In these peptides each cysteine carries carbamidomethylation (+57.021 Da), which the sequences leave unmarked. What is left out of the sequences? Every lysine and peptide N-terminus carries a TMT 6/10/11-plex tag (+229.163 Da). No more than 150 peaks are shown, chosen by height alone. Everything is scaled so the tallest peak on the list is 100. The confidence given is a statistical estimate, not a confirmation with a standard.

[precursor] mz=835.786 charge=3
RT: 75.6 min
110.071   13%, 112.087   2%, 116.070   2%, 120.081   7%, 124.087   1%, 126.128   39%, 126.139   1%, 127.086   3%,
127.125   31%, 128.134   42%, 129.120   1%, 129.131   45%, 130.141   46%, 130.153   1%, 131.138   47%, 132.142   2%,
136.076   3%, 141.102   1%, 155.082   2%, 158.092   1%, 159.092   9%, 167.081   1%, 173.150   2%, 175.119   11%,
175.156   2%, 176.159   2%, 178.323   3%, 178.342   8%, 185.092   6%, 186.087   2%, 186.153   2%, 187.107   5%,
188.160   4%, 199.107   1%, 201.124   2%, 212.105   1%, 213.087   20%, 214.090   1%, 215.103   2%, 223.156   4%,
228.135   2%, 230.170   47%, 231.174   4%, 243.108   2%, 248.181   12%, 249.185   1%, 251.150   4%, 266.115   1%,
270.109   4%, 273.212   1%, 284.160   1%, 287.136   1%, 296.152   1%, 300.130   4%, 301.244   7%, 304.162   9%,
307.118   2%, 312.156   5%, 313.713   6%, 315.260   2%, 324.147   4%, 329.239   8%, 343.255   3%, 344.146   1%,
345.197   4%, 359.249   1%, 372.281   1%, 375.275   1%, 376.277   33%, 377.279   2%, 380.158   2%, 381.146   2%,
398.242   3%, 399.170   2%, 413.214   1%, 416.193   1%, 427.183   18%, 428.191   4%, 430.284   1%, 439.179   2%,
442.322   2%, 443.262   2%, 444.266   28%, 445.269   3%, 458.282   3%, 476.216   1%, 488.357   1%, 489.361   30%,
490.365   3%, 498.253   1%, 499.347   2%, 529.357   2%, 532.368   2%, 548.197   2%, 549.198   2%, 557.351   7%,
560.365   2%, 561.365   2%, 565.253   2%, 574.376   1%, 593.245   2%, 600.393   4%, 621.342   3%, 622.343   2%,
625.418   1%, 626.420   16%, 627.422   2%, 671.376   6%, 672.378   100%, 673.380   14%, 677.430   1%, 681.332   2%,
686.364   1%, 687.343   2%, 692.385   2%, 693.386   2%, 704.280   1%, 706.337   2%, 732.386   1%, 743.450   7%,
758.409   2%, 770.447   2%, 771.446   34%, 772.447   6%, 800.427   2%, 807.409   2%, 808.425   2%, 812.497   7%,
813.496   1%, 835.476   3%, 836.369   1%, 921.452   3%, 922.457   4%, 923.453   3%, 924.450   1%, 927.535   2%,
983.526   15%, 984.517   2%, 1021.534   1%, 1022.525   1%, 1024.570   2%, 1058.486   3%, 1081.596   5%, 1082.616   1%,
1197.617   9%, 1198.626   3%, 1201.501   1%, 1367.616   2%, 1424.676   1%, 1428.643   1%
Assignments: 376.277 is y1 +K | 489.361 is y2 +L | 626.420 is y3 +H | 313.713 is y3++ | 812.497 is y4 +W | 927.535 is y5 +D | 1024.570 is y6 +P | 1081.596 is y7 +G | 329.239 is b1 +V | 444.266 is b2 +D | 557.351 is b3 +I | 672.378 is b4 +D | 771.446 is b5 +V | 983.526 is b7 +PD | 1197.617 is b9 +VD | 359.249 is y1-NH3 | 398.242 is y4-NH3++ | 301.244 is a1 | 529.357 is a3 | 743.450 is a5 | 127.086 is int. GP-CO | 155.082 is int. GP | 158.092 is int. QG-CO | 185.092 is int. PD-CO | 186.087 is int. QG | 187.107 is int. DV-CO | 213.087 is int. PD | 215.103 is int. DV | 223.156 is int. HL-CO | 228.135 is int. VQ | 251.150 is int. HL | 270.109 is int. GPD | 296.152 is int. WH-CO | 312.156 is int. DVP | 324.147 is int. WH | 344.146 is int. DID | 399.170 is int. PDW | 427.183 is int. DVPD | 110.071 is imm H | 159.092 is imm W | 230.170 is tag ion | 126.128 is reporter ion | 127.125 is reporter ion | 128.134 is reporter ion | 129.131 is reporter ion | 130.141 is reporter ion | 131.138 is reporter ion | 132.142 is reporter ion 13C | 214.090 is int. PD 13C | 231.174 is tag ion 13C | 377.279 is y1 13C | 445.269 is b2 13C | 490.365 is y2 13C | 627.422 is y3 13C | 673.380 is b4 13C | 772.447 is b5 13C | 813.496 is y4 13C | 1198.626 is b9 13C
Ranking:
* VDIDVPDVDVQGPDWHLK (99%)
Mods: only the fixed ones
Molecular formula: C108[13C]8H179N25[15N]2O34
Calculated monoisotopic mass: 2504.3317 Da
From protein: Neuroblast differentiation-associated protein AHNAK (AHNAK, Q09666)
Protein's organism: Homo sapiens
Measured neutral mass: 2504.336 Da

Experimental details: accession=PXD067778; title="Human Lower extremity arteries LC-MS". Species of origin: Homo sapiens. Sample details: material: lower extremity artery. Proteolytic enzyme: trypsin. Which instrument and fragmentation? TripleTOF 5600 and HCD.